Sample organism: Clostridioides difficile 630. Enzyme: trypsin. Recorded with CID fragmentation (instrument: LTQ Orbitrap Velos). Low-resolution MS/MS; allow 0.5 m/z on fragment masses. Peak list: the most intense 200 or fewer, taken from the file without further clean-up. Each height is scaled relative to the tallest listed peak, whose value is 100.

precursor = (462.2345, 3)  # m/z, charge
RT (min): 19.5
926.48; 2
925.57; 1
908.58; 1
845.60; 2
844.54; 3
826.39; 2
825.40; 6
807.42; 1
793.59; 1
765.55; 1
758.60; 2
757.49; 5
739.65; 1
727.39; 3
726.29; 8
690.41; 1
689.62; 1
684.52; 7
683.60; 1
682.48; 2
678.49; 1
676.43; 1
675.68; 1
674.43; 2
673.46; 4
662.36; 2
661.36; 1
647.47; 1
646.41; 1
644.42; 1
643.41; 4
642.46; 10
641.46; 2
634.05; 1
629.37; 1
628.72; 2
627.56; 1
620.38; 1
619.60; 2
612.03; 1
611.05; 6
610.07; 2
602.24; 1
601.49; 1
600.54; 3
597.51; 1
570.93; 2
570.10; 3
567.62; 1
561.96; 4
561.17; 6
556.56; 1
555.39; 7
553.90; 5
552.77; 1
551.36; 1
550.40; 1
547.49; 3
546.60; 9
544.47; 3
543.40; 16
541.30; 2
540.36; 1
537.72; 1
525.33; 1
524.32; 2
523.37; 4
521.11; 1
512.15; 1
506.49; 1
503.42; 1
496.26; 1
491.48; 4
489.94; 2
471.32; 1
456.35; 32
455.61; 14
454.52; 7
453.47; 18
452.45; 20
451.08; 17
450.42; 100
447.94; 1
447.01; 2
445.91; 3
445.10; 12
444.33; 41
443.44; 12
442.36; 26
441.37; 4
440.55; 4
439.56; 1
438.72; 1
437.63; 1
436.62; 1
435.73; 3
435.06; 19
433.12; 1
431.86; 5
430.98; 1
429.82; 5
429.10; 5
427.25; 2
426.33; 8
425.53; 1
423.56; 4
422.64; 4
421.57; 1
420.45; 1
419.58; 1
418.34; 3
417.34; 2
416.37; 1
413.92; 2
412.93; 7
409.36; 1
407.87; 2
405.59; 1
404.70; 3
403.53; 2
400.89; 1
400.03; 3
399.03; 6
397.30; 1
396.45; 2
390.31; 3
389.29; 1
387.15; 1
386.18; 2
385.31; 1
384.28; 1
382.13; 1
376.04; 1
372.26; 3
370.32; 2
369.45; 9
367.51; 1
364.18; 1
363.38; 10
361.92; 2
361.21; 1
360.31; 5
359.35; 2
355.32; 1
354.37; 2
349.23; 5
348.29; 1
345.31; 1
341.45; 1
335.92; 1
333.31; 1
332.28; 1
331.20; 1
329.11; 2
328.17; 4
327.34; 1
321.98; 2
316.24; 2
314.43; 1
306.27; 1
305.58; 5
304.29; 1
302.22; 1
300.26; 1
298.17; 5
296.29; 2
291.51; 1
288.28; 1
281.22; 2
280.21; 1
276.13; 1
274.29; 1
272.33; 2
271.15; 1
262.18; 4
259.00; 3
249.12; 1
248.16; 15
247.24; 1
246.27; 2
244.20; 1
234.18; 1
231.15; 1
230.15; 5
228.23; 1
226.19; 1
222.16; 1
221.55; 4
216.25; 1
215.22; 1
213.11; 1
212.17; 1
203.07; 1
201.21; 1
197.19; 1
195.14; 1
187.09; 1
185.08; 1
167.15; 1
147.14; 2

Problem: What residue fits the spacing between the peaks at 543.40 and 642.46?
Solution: A difference of 99.06 is observed; it matches valine (V), residue mass 99.07.

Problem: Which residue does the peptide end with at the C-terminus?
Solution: K, lysine.

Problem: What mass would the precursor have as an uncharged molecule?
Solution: 1383.682 Da; that is (m/z − 1.00728) times 3.

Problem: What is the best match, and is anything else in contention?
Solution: QM(+15.99)QHSDVTPVVK
Probability correct: 99%

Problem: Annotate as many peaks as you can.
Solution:
- 456.35: precursor-H2O 3+
- 442.36: y4
- 543.40: y5
- 248.16: a2
- 363.38: b6-H2O 2+
- 642.46: y6
- 546.60: y10-H2O 2+
- 726.29: b6-NH3
- 555.39: y10 2+
- 757.49: y7
- 643.41: y6 iso1
- 544.47: y5 iso1
- 844.54: y8
- 727.39: b6-NH3 iso1
- 541.30: b4
- 758.60: y7 iso1
- 147.14: y1
- 845.60: y8 iso1